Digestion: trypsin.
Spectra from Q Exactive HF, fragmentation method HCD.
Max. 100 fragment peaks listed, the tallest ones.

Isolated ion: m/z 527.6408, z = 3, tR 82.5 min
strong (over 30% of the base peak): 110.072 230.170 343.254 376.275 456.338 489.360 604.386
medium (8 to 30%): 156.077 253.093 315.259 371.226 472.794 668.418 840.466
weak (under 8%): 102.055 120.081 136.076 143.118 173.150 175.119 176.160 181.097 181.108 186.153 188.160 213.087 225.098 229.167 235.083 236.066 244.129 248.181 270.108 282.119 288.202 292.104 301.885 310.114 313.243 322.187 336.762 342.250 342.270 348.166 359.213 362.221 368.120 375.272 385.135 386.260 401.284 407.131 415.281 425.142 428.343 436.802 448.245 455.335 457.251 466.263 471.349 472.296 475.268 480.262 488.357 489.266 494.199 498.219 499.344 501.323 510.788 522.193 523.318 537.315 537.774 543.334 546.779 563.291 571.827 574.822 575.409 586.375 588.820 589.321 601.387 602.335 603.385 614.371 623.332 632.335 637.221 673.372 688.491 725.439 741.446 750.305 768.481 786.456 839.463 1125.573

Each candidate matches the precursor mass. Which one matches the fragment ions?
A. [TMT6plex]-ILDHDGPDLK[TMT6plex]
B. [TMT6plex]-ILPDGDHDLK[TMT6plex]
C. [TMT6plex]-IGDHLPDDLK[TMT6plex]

Candidate B: [TMT6plex]-ILPDGDHDLK[TMT6plex]. Per candidate, the matched b and y ions number 9 for A, 15 for B and 6 for C.

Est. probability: 99%
Peak labels: {"110.07": "imm H", "230.17": "tag ion", "489.36": "y2", "604.39": "y3", "456.34": "b2", "343.25": "b1", "376.28": "y1", "840.47": "b6", "668.42": "b4", "315.26": "a1", "253.09": "int. DH", "371.23": "y4(2+)", "546.78": "b8(2+)", "385.14": "int. PDGD", "428.34": "a2", "425.14": "int. DGDH", "563.29": "y8(2+)", "741.45": "y4", "725.44": "b5", "225.10": "int. DH-28", "310.11": "int. GDH", "213.09": "int. PD", "489.27": "b7(2+)", "637.22": "int. PDGDHD", "471.35": "y2-18", "457.25": "y6(2+)", "480.26": "b7-18(2+)", "586.38": "y3-18", "448.25": "y6-18(2+)", "522.19": "int. PDGDH", "368.12": "int. DHD", "1125.57": "y8", "537.77": "b8-18(2+)", "270.11": "int. PDG", "362.22": "y4-18(2+)"}